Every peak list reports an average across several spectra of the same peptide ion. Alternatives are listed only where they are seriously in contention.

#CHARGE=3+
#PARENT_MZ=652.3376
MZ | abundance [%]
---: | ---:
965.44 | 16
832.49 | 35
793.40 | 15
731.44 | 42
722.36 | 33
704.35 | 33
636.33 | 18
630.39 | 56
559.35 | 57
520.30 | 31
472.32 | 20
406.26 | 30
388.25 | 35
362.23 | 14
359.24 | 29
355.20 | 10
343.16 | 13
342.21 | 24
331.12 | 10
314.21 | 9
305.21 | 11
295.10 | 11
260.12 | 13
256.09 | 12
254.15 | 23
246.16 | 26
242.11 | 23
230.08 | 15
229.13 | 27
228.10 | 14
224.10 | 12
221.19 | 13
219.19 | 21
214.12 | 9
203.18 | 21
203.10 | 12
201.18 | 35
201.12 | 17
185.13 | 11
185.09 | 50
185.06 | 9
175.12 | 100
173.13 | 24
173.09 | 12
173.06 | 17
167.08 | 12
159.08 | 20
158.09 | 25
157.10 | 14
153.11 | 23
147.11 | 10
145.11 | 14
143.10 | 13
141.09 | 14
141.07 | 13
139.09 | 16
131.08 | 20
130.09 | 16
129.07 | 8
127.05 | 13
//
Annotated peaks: 129.07 [internal AG] | 131.08 [internal SA-CO] | 141.07 [internal SA-H2O] | 158.09 [y1-NH3] | 159.08 [internal SA] | 173.06 [internal GD] | 173.09 [internal TA] | 173.13 [internal SI-CO] | 175.12 [y1] | 185.09 [internal TT-H2O] | 185.13 [internal LA] | 201.12 [internal SI] | 203.10 [internal TT] | 229.13 [y2-NH3] | 230.08 [internal ND] | 242.11 [internal GTT-H2O] | 246.16 [y2] | 260.12 [internal GTT] | 305.21 [whole tag] | 314.21 [internal SIL] | 331.12 [internal DSAG] | 342.21 [y3-NH3] | 359.24 [y3] | 406.26 [b1] | 472.32 [y4] | 520.30 [b2] | 559.35 [y5] | 630.39 [y6] | 704.35 [b4-H2O] | 722.36 [b4] | 731.44 [y7] | 793.40 [b5] | 832.49 [y8] | 965.44 [b7]
Ranking:
1. (+304.21)-TNDSAGDGTTTASILAR (99%)
Modifications: an iTRAQ 8-plex tag on the N-terminus
Explained intensity: 68%
Bonds covered: 13 of 16
From protein: Chaperonin 60 subunit alpha 1, chloroplastic (CPN60A1, P21238)
Position in protein: 125-141
Organism: Arabidopsis thaliana

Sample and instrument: Origin (species): Arabidopsis thaliana. Fragment ions were generated by HCD.